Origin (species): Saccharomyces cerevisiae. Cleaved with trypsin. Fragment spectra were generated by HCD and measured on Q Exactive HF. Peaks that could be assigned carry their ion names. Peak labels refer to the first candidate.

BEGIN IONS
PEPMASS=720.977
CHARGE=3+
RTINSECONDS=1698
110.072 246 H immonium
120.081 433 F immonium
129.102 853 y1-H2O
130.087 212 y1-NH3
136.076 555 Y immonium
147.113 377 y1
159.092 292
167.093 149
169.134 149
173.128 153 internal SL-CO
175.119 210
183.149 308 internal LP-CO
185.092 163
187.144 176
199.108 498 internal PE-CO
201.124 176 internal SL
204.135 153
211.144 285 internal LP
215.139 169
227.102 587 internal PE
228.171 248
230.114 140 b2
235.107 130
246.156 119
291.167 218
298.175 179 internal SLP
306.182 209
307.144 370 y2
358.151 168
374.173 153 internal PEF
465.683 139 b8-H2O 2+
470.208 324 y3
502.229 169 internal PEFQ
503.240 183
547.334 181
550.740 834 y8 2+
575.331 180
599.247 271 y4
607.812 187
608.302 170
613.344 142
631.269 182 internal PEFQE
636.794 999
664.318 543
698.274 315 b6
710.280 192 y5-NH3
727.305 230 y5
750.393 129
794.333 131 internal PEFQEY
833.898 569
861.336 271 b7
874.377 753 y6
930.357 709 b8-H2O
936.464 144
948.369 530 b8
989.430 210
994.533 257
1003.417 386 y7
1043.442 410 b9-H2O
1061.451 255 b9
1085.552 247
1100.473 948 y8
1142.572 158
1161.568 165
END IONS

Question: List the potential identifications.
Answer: {"TQDTHDYSLPEFQEYC[Carbamidomethyl]K": 0.99}

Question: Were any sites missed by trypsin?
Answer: Zero missed sites.

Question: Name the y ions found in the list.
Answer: y1, y2, y3, y4, y5, y6, y7 and y8.

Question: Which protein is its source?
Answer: Histone demethylase JHD2 (JHD2, P47156), residues 292 to 308.